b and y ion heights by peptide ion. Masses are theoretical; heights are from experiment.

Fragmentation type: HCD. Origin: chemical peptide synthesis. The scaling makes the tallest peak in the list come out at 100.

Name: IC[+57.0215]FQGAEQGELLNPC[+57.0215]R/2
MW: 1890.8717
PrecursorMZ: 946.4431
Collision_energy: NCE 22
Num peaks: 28
175.119 5 y1
274.122 19 b2
421.190 9 b3
432.202 100 y3
546.245 63 y4
549.249 15 b4
606.270 3 b5
659.329 20 y5
677.308 12 b6
736.352 5 y13++
772.413 18 y6
806.350 12 b7
809.886 34 y14++
889.901 10 y15++
901.456 6 y7
934.409 15 b8
958.477 28 y8
991.430 4 b9
1086.536 18 y9
1120.473 13 b10
1215.579 17 y10
1233.557 13 b11
1286.616 5 y11
1343.637 21 y12
1346.641 25 b12
1460.684 28 b13
1471.696 4 y13
1618.764 5 y14

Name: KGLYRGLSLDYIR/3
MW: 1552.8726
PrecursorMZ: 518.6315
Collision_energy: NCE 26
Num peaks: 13
175.119 3 y1
394.742 1 b7++
451.266 9 y3
494.801 2 b9++
552.314 8 b10++
566.293 6 y4
628.343 6 y10++
633.846 2 b11++
679.377 2 y5
684.885 10 y11++
690.388 2 b12++
713.396 100 y12++
766.409 3 y6

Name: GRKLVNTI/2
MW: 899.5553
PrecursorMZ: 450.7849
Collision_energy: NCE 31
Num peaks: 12
132.102 30 y1
214.130 9 b2
233.150 61 y2
277.692 5 b5++
334.714 14 b6++
342.225 16 b3
347.193 6 y3
385.238 35 b7++
455.309 30 b4
554.377 86 b5
668.420 100 b6
769.468 16 b7

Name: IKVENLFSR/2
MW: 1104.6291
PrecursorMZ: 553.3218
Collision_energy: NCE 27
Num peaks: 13
175.119 2 y1
242.186 31 b2
262.151 3 y2
341.255 10 b3
409.219 6 y3
470.297 3 b4
496.780 62 y8++
522.303 4 y4
636.346 12 y5
697.424 1 b6
765.389 32 y6
864.457 100 y7
992.552 3 y8

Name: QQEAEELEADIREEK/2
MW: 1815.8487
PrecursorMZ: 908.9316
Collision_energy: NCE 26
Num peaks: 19
257.124 44 b2
276.155 11 y2
386.167 22 b3
561.299 33 y4
586.247 11 b5
674.383 100 y5
715.289 11 b6
780.873 11 y13++
789.410 22 y6
835.879 22 b14++
860.447 56 y7
989.490 78 y8
1028.453 11 b9
1102.574 56 y9
1143.480 11 b10
1231.616 56 y10
1360.659 33 y11
1431.696 33 y12
1560.739 33 y13

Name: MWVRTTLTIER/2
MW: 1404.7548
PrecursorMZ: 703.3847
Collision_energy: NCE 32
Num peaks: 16
175.119 100 y1
304.162 7 y2
318.127 44 b2
417.240 7 y7++
495.265 7 b8++
518.293 6 y4
544.825 8 y9++
573.297 12 b4
631.377 9 y5
674.344 5 b5
732.425 14 y6
833.473 40 y7
888.476 13 b7
989.524 25 b8
1102.608 20 b9
1231.650 48 b10

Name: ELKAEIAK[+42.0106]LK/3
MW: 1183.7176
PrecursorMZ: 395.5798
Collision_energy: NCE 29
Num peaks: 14
147.113 19 y1
215.655 1 y3++
251.173 9 y4++
260.197 50 y2
307.715 1 y5++
430.302 75 y3
442.266 7 b4
471.803 7 y8++
501.340 100 y4
571.309 12 b5
614.424 11 y5
684.393 1 b6
743.466 1 y6
814.503 4 y7

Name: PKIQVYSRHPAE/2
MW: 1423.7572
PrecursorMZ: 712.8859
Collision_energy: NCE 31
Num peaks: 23
148.060 57 y1
219.098 9 y2
226.155 100 b2
316.150 65 y3
339.239 48 b3
453.209 9 y4
467.298 13 b4
543.770 9 y9++
555.314 17 b9++
566.366 17 b5
600.312 35 y10++
603.841 17 b10++
609.310 9 y5
639.359 22 b11++
664.359 30 y11++
696.342 26 y6
729.429 4 b6
859.406 61 y7
958.474 48 y8
972.562 9 b8
1086.533 65 y9
1109.621 43 b9
1199.617 57 y10

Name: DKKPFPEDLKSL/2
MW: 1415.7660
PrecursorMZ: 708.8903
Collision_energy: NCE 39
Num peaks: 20
132.102 33 y1
219.134 54 y2
244.129 100 b2
347.229 83 y3
372.224 35 b3
401.221 17 y7++
421.724 4 b7++
460.313 20 y4
469.277 7 b4
479.237 11 b8++
575.340 11 y5
616.345 24 b5
704.383 4 y6
801.435 80 y7
842.441 7 b7
948.504 11 y8
957.468 15 b8
1045.556 30 y9
1070.552 13 b9
1173.651 4 y10

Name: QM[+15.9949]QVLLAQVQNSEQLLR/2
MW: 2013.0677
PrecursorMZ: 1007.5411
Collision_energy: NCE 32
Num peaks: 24
175.119 20 y1
276.101 36 b2
288.203 8 y2
401.287 9 y3
404.160 24 b3
503.228 24 b4
529.346 13 y4
616.312 17 b5
658.388 5 y5
729.396 9 b6
745.420 13 y6
800.433 8 b7
859.463 25 y7
928.492 4 b8
987.522 53 y8
1027.560 2 b9
1086.590 43 y9
1214.649 64 y10
1269.662 5 b11
1285.686 100 y11
1398.770 55 y12
1511.854 37 y13
1610.922 6 y14
1738.981 4 y15

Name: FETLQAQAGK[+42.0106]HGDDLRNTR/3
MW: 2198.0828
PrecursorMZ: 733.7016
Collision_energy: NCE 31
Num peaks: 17
175.119 2 y1
277.118 27 b2
330.201 12 y5++
378.166 19 b3
491.250 2 b4
542.268 6 y9++
627.317 3 b11++
655.832 21 y11++
659.395 9 y5
691.350 37 y12++
755.379 41 y13++
774.422 8 y6
790.898 100 y14++
854.927 79 y15++
911.469 38 y16++
961.993 70 y17++
1026.515 10 y18++